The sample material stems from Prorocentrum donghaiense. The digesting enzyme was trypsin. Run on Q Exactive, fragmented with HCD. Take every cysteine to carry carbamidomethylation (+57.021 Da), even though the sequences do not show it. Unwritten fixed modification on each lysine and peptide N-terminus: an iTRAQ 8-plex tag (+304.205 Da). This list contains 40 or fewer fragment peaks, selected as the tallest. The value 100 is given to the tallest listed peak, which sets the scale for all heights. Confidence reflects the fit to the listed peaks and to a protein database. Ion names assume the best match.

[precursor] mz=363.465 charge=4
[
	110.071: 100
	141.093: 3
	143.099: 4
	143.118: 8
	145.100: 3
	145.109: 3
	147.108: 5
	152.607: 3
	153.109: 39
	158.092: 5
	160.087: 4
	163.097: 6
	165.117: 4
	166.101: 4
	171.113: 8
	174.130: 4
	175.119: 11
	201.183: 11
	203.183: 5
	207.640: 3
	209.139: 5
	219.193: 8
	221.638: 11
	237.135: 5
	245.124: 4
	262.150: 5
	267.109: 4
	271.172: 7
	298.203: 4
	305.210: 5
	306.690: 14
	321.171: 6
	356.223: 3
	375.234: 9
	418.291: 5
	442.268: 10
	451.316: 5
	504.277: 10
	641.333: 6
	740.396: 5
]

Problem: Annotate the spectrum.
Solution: 175.119 y1 | 262.150 y2 | 375.234 y3 | 504.277 y4 | 641.333 y5 | 321.171 y5^2 | 740.396 y6 | 442.268 b1 | 221.638 b1^2 | 271.172 b2^2 | 306.690 b3^2 | 356.223 b4^2 | 158.092 y1-NH3 | 245.124 y2-NH3 | 143.118 internal-VA-CO | 171.113 internal-VA | 209.139 internal-VH-CO | 237.135 internal-VH | 267.109 internal-HE | 110.071 imm. H | 305.210 intact tag

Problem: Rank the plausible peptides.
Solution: HVAVVHELSR
Certainty: 0.99
Runners-up: n/a

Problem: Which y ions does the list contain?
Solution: y1, y2, y3, y4, y5 and y6.

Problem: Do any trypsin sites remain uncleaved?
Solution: No missed sites.